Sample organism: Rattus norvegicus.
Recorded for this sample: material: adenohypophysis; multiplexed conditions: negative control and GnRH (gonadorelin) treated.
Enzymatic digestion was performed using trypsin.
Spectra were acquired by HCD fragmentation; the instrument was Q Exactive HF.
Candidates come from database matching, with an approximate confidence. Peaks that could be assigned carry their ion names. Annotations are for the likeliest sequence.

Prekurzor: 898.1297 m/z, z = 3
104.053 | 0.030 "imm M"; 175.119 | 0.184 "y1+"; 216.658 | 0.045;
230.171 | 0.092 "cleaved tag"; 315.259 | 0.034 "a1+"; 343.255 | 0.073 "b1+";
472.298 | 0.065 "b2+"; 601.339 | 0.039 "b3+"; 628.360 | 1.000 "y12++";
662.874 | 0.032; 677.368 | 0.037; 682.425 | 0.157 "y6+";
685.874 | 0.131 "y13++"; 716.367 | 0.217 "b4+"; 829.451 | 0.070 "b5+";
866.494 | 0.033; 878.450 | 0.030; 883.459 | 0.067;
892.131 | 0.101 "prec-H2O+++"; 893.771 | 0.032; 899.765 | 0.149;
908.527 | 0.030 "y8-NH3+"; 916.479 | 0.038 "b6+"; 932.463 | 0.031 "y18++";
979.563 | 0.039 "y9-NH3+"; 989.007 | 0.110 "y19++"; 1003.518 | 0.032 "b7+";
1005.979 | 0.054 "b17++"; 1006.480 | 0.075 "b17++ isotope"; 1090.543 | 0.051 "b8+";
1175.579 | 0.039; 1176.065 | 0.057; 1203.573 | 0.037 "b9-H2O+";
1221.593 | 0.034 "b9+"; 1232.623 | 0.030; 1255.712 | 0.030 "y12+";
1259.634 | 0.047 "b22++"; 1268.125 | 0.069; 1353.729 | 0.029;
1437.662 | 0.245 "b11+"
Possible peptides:
#1 [TMT6plex]-LEEDISSSMTN[Deamidated]STAASRPPVTLR (prob. 99%)
Mods: a TMT 6/10/11-plex tag on the N-terminus and deamidation on N11; Theoretical neutral mass: 2691.3588 Da; Precursor mass error: +3.1 ppm; Explained intensity: 82%; Cleavages seen: 13 of 22; Neutral mass: 2691.367 Da; Order not shown by the fragments: S12-R17, P18-L22